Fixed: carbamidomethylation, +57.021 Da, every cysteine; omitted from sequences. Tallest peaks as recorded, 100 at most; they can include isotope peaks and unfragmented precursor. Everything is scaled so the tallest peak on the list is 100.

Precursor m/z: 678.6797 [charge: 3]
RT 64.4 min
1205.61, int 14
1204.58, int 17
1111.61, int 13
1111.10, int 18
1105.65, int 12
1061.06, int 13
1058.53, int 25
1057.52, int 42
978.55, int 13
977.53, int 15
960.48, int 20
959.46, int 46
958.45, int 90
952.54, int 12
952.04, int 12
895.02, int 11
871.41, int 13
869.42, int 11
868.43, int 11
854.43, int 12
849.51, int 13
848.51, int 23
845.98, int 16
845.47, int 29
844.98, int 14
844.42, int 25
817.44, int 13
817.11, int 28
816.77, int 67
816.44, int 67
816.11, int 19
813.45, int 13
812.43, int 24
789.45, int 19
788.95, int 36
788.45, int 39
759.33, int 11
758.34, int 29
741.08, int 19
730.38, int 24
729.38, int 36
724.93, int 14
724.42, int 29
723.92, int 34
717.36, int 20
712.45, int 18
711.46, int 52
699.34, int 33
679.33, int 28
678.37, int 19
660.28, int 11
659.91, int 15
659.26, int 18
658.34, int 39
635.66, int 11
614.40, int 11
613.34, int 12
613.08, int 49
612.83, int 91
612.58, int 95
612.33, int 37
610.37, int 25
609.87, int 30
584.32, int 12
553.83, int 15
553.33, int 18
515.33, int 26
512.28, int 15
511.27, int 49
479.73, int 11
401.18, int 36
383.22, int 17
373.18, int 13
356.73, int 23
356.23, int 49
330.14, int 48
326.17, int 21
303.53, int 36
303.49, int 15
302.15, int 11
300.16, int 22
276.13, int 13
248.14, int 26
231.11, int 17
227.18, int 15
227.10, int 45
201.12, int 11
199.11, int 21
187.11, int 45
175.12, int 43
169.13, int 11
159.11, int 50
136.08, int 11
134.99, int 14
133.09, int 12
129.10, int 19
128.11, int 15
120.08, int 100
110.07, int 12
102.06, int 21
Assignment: QFAALADLFVNDAFGAAHR - 99%
Mods: none
Chemical formula: C93H136N26O26
Bonds covered: 11 of 18
Protein match: Phosphoglycerate kinase (pgk, A0ABT6TPL5)
Observed mass: 2033.017 Da
Identified fragments: y1+ +R at 175.12, y3+ +AH at 383.22, y5+ +GA at 511.27, y6+ +F at 658.34, y7+ +A at 729.38, y8+ +D at 844.42, y9+ +N at 958.45, y9++ at 479.73, y10+ +V at 1057.52, y11+ +F at 1204.58, b2+ +QF at 276.13, b7+ at 717.36, b3-NH3+ at 330.14, b4-NH3+ at 401.18, b6-H2O+ at 584.32, b7-H2O+ at 699.34, b8-H2O+ at 812.43, b9-NH3+ at 960.48, a2+ at 248.14, internal LAD at 300.16, H immonium at 110.07, F immonium at 120.08, y5+ iso1 at 512.28, y9+ iso1 at 959.46, y10+ iso1 at 1058.53

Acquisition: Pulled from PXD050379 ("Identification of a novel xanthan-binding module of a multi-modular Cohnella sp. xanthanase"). Source organism: Cohnella sp. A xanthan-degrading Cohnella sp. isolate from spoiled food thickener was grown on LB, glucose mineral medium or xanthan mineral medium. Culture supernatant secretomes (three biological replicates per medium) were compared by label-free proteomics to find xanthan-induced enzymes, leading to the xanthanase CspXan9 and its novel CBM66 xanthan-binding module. The peptides come from proteins digested with trypsin. How were the spectra acquired? On Q Exactive HF, using HCD.